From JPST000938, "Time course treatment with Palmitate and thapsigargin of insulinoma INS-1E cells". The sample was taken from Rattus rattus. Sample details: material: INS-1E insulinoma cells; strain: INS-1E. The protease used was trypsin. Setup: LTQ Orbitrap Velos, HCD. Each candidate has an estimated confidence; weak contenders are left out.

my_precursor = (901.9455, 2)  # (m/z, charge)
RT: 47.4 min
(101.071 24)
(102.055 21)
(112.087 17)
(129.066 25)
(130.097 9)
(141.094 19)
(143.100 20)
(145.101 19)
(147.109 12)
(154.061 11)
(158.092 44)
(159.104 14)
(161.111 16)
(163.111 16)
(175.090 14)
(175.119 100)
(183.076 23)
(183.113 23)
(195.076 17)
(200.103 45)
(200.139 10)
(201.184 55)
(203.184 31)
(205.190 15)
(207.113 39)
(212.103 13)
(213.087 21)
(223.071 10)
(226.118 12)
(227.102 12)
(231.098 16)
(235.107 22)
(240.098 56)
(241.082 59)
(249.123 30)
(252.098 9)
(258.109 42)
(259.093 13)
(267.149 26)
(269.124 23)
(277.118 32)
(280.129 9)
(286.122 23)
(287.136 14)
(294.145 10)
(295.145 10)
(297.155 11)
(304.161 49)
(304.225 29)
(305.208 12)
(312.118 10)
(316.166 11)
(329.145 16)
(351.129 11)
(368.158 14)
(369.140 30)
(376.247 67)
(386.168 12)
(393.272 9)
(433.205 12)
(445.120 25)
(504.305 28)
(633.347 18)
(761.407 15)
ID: [iTRAQ8plex]-AQEQVSFFEEER
Probability correct: 0.99
Competing matches: nothing close
Elemental formula: C72[13C]7H119N20[15N]O27; Calculated mass: 1801.8789 Da; Mass error: -1.4 ppm; Bond coverage: 7 of 11; Precursor neutral mass: 1801.876 Da
Ion assignments: 175.119 (y1) | 304.161 (y2) | 433.205 (y3) | 376.247 (b1) | 504.305 (b2) | 633.347 (b3) | 761.407 (b4) | 158.092 (y1-17) | 287.136 (y2-17) | 368.158 (int(QEQ-18)) | 386.168 (int(QEQ)) | 101.071 (imm(Q)) | 102.055 (imm(E)) | 112.087 (imm(R-17)) | 305.208 (whole tag)